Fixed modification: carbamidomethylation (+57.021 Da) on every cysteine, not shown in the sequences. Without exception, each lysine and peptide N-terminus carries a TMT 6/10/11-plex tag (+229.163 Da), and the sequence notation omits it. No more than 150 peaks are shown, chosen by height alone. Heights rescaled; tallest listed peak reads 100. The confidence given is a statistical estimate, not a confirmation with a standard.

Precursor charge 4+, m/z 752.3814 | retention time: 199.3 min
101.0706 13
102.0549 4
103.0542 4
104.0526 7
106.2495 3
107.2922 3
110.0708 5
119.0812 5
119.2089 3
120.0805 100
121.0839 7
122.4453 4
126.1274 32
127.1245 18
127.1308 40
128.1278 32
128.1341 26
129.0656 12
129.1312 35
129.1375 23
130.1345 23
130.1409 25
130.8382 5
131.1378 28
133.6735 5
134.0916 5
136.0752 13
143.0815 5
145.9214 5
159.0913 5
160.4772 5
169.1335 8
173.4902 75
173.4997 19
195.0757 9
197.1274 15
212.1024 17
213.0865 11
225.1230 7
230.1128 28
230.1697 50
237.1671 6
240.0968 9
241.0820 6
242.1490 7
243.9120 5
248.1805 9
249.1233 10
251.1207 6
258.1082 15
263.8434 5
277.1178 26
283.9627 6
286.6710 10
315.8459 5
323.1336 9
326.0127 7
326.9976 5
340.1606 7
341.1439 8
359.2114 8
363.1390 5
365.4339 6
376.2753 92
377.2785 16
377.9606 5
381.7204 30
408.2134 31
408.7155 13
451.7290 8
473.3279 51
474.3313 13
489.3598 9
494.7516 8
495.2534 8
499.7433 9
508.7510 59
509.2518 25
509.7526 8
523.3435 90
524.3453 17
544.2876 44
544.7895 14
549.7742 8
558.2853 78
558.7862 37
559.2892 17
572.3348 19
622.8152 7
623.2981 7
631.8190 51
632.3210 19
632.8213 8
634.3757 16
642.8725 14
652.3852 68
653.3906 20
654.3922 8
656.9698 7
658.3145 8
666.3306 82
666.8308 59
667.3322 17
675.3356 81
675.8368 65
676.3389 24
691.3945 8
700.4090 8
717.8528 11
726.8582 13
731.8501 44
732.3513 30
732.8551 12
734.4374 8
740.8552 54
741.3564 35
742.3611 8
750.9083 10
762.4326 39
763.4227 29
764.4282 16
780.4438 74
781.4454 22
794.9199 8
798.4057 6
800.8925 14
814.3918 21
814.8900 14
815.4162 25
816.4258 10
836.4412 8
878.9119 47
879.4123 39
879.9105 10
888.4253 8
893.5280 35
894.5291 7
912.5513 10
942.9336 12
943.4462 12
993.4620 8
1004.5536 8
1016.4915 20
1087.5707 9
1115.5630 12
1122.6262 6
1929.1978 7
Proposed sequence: RADGAN(deam)SNVFSMFEQTQIQEFK
Match confidence: probable, 95%
Mods: deamidation on N6
Formula: C126[13C]8H206N32[15N]2O42S
Monoisotopic mass: 3005.4959 Da
Mass error: +0.2 ppm
Share of listed intensity explained: 78%
Bonds covered: 17 of 21
Stretches of unproven order: R1-D3, G4-N6
Peak assignments:
101.0706	immonium Q
102.0549	immonium E
104.0526	immonium M
120.0805	immonium F
121.0839	immonium F isotope
126.1274	reporter ion
127.1245	reporter ion
127.1308	reporter ion
128.1278	reporter ion
128.1341	reporter ion
129.0656	int. GA
129.1312	reporter ion
129.1375	reporter ion
130.1345	reporter ion
130.1409	reporter ion
131.1378	reporter ion
212.1024	int. QT-H2O
230.1128	int. QT
230.1697	intact tag
240.0968	int. EQ-H2O
242.1490	int. QI
249.1233	int. FE-CO
258.1082	int. EQ
277.1178	int. FE
286.6710	b3^2+
376.2753	y1
377.2785	y1 isotope
381.7204	y4-H2O^2+
408.2134	b6^2+
408.7155	b6^2+ isotope
451.7290	b7^2+
499.7433	b8-H2O^2+
508.7510	b8^2+
509.2518	b8^2+ isotope
509.7526	b8^2+ 2nd isotope
523.3435	y2
524.3453	y2 isotope
549.7742	b9-NH3^2+
558.2853	b9^2+
558.7862	b9^2+ isotope
559.2892	b9^2+ 2nd isotope
572.3348	b3
622.8152	b10-H2O^2+
631.8190	b10^2+
632.3210	b10^2+ isotope
632.8213	b10^2+ 2nd isotope
634.3757	y3-H2O
652.3852	y3
653.3906	y3 isotope
654.3922	y3 2nd isotope
666.3306	b11-H2O^2+
666.8308	b11-H2O^2+ isotope
667.3322	b11-H2O^2+ 2nd isotope
675.3356	b11^2+
675.8368	b11^2+ isotope
676.3389	b11^2+ 2nd isotope
731.8501	b12-H2O^2+
732.3513	b12-H2O^2+ isotope
732.8551	b12-H2O^2+ 2nd isotope
740.8552	b12^2+
741.3564	b12^2+ isotope
762.4326	y4-H2O
763.4227	y4-NH3
764.4282	y4-NH3 isotope
780.4438	y4
781.4454	y4 isotope
814.3918	b13^2+
814.8900	b13^2+ isotope
815.4162	b6
816.4258	b6 isotope
878.9119	b14^2+
879.4123	b14^2+ isotope
879.9105	b14^2+ 2nd isotope
893.5280	y5
894.5291	y5 isotope
942.9336	b15^2+
993.4620	b16^2+
1004.5536	y6-NH3
1016.4915	b8
1087.5707	a9
1115.5630	b9
1122.6262	y7

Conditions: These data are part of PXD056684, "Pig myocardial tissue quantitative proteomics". Sample origin: Sus scrofa domesticus. Conditions of this sample: strain: Large White; material: myocardial tissue. Cleaved with trypsin. Spectra were recorded on Orbitrap Fusion using HCD fragmentation.